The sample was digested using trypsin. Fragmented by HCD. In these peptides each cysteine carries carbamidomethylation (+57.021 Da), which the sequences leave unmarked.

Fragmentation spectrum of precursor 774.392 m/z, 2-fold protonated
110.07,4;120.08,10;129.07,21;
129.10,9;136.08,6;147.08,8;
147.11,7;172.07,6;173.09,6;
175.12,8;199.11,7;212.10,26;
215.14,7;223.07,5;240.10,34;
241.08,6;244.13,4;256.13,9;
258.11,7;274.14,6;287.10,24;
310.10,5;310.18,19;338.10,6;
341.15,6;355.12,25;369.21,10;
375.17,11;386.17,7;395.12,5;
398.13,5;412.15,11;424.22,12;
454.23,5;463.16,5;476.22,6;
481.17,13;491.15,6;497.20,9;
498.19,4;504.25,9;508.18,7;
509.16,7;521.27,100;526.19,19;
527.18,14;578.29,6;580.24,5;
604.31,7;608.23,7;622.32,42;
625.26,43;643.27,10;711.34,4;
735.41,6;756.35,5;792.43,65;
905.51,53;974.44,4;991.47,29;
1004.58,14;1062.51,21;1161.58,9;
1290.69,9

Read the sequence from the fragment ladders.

In neutral form, the 2+ precursor at m/z 774.392 has a mass of 1546.769 Da.

The y series goes from the C-terminus, and its starting value is water plus a proton (19.018):
y1 147.11: +128.09 = K
y2 310.18: +163.07 = Y
y3 424.22: +114.04 = N
y4 521.27: +97.05 = P
y5 622.32: +101.05 = T
y6 735.41: +113.09 = L/I
y7 792.43: +57.02 = G
y8 905.51: +113.08 = L/I
y9 1004.58: +99.07 = V
Step from the final y ion to the whole peptide (MH+): 543.20 = a stretch of undetermined residues

b ions: N-terminus first, starting mass one proton (1.007):
b2 258.11: +257.10 = possibly A + W, or C(+57.02) + P, or E + Q
b? 643.27: +385.16 = a stretch of undetermined residues
b? 756.35: +113.08 = L/I

From b 258.11, y 1004.58 and the neutral mass: 286.09 = a stretch of undetermined residues

That gives [gap 257.10][gap 286.09]VLGLTPNYK; these steps do not settle the rest. Each L may be isoleucine.

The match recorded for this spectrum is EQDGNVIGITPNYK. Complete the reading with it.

257.10 Da is EQ, whose residues add up to 257.101.
286.09 Da is DGN, whose residues add up to 286.091.
Calculated mass 1546.763 Da; observed 1546.769 Da.

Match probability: 99%
Explained peaks:
147.11: y1
310.18: y2
424.22: y3
521.27: y4
622.32: y5
735.41: y6
792.43: y7
905.51: y8
1004.58: y9
258.11: b2
643.27: b6
756.35: b7
129.10: y1-H2O
504.25: y4-NH3
604.31: y5-H2O
240.10: b2-H2O
241.08: b2-NH3
355.12: b3-H2O
412.15: b4-H2O
526.19: b5-H2O
625.26: b6-H2O
172.07: internal-GN
199.11: internal-TP
212.10: internal-PN
215.14: internal-IT
287.10: internal-DGN
369.21: internal-GITP
375.17: internal-PNY
386.17: internal-DGNV
476.22: internal-TPNY
136.08: imm. Y